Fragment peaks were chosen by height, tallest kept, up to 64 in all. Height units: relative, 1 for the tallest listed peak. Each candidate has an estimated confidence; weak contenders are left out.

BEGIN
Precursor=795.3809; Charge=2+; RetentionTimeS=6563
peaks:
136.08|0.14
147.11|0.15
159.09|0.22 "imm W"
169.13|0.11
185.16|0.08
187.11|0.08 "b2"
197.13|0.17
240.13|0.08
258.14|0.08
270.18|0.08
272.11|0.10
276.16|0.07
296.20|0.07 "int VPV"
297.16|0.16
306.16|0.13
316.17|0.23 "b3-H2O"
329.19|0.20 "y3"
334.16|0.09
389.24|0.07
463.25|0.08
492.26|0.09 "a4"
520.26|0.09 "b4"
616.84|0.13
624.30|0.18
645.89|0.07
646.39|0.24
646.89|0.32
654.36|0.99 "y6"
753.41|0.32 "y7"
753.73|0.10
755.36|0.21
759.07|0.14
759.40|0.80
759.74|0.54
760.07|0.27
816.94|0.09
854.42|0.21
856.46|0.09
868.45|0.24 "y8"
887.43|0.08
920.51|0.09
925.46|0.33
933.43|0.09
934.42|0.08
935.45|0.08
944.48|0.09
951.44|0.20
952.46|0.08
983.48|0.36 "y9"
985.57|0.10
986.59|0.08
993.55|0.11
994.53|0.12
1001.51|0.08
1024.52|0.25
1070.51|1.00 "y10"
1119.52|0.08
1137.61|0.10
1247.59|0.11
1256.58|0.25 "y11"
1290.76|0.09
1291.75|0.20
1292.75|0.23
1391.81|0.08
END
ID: VSFWSDDVPVEGPR - 99%
Monoisotopic mass: 1588.7522 Da
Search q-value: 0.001
Observed mass: 1588.747 Da
Order not shown by the fragments: V1-S2, P9-E11, G12-R14

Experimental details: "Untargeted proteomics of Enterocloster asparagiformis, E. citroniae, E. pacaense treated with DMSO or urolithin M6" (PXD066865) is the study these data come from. Sample details: material: cell lysate; treatment: vehicle (DMSO); time: 4 h. The peptides come from proteins digested with trypsin. Spectra were acquired on Orbitrap Fusion.